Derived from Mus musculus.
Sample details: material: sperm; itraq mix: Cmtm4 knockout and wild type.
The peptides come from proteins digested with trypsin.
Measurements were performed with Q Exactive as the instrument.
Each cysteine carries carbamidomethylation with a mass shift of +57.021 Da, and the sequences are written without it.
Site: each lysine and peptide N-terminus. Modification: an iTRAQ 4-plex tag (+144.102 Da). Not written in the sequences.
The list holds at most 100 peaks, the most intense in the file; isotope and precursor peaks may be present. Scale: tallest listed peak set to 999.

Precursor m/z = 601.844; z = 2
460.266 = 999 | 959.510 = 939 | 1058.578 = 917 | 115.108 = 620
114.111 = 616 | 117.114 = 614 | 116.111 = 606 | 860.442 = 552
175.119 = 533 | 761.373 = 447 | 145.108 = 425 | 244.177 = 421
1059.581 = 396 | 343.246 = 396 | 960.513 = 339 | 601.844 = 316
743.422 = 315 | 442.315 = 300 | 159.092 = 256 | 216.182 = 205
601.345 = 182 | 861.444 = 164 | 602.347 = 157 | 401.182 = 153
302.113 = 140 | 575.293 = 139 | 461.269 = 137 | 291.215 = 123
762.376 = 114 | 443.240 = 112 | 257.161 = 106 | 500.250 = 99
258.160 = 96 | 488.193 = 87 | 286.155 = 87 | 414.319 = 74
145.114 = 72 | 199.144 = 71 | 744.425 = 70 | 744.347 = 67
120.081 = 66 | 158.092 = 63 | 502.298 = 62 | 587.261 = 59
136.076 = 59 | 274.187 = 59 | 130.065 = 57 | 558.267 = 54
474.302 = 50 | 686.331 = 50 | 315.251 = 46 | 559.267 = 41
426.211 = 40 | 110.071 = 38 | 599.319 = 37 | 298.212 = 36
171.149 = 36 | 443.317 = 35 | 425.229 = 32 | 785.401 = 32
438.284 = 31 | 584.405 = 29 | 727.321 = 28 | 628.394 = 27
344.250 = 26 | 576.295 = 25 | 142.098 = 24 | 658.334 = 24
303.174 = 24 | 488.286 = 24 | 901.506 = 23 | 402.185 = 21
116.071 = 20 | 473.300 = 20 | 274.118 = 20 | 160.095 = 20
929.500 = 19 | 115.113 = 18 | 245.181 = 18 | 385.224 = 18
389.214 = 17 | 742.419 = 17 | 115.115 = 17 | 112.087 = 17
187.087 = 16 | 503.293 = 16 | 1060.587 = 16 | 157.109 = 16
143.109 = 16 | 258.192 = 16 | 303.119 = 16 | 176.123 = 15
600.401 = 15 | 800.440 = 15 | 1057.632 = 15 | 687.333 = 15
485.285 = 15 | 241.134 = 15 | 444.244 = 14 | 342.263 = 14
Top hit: VVVWDWVR
Reliability: confident, 99%
Formula: C56[13C]3H87N14[15N]O12; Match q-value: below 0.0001; Protein match: DDB1- and CUL4-associated factor 8 (Dcaf8, Q8N7N5); Protein positions: 211-218; Organism: Mus musculus; Measured neutral mass: 1201.673 Da; Residues whose order the peaks leave open: none
Assignments: y1 (175.119) | y2 (274.187) | y3 (460.266) | y4 (575.293) | y5 (761.373) | y6 (860.442) | y7 (959.510) | b1 (244.177) | b2 (343.246) | b3 (442.315) | b4 (628.394) | b5 (743.422) | b6 (929.500) | y1-H2O (157.109) | y1-NH3 (158.092) | y2-NH3 (257.161) | y3-NH3 (443.240) | y4-NH3 (558.267) | y5-NH3 (744.347) | a1 (216.182) | a2 (315.251) | a3 (414.319) | a4 (600.401) | a6 (901.506) | precursor^2 (601.844) | int. VV-CO (171.149) | int. VV (199.144) | int. VW-CO (258.160) | int. WD-CO (274.118) | int. VW (286.155) | int. WD (302.113) | int. VVW (385.224) | int. VWD (401.182) | int. WDW (488.193) | int. VVWD (500.250) | int. VWDW (587.261) | imm R-NH3 (112.087) | imm W (159.092) | cleaved tag (145.108) | reporter (114.111) | reporter (115.108) | reporter (115.113) | reporter (115.115) | reporter (116.111) | reporter (117.114) | imm W isotope (160.095) | y1 isotope (176.123) | b1 isotope (245.181) | int. WD isotope (303.119) | b2 isotope (344.250) | int. VWD isotope (402.185) | b3 isotope (443.317) | y3-NH3 isotope (444.244) | y3 isotope (461.269) | y4-NH3 isotope (559.267) | y4 isotope (576.295) | precursor^2 isotope (602.347) | b5 isotope (744.425) | y5 isotope (762.376) | y6 isotope (861.444) | y7 isotope (960.513)